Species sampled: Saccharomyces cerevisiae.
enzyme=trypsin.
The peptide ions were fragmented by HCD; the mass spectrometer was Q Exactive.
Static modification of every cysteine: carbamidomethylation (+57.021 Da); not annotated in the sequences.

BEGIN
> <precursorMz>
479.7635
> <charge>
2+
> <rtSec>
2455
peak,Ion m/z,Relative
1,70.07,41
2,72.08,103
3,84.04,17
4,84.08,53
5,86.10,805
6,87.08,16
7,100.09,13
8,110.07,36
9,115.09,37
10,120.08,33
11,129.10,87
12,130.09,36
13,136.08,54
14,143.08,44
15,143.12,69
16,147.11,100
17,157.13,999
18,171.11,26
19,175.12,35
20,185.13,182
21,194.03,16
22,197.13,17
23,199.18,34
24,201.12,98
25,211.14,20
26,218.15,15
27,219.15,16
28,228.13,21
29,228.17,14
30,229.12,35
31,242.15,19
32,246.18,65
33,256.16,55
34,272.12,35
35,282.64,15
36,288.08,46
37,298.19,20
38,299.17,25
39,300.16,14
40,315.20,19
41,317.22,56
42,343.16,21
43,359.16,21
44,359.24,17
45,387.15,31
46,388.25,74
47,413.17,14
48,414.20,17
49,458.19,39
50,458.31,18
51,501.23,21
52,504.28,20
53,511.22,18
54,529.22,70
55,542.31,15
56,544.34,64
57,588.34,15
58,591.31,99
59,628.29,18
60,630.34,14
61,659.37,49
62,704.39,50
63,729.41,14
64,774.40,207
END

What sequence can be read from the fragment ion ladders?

The precursor ion at m/z 479.7635 carries charge 2+, so its neutral mass is 957.512 Da.

y ions read from the C-terminal end; the starting point is water plus a proton (19.018):
y1 147.11: +128.09 = K
y2 246.18: +99.07 = V
y3 317.22: +71.04 = A
y4 388.25: +71.03 = A
y? 544.34: +156.09 = tentatively R, or G + V, order unknown
y? 659.37: +115.03 = D
y? 774.40: +115.03 = D
Step from the last y ion to MH+: 184.12 = tentatively A + L/I, order unknown

b ions read from the N-terminal end; the starting point is a proton (1.007):
b2 185.13: +184.12 = tentatively A + L/I, order unknown
b3 300.16: +115.03 = D

From these steps alone: (184.12 Da)DD(156.09 Da)AAVK.

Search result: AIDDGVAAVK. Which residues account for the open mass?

AI weighs 184.121, for the gap of 184.12.
GV weighs 156.090, for the gap of 156.09.
Total: 957.513 Da calculated, 957.512 Da from the precursor.

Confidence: 99%
Fragment ions: 147.11: y1, 246.18: y2, 317.22: y3, 388.25: y4, 544.34: y6, 659.37: y7, 774.40: y8, 185.13: b2, 300.16: b3, 129.10: y1-H2O, 130.09: y1-NH3, 228.17: y2-H2O, 157.13: a2, 143.12: int. VA-CO, 171.11: int. VA, 201.12: int. ID-CO, 228.13: int. GVA, 229.12: int. ID, 242.15: int. VAA, 272.12: int. DGV, 288.08: int. DDG, 299.17: int. GVAA, 343.16: int. DGVA, 387.15: int. DDGV, 72.08: imm. V, 84.08: imm. K-NH3, 86.10: imm. L/I
Probable second peptide in the scan: AALLSSGNVK [z=2] - 143.08: b2, 256.16: b3, 504.28: y5, 591.31: y6, 704.39: y7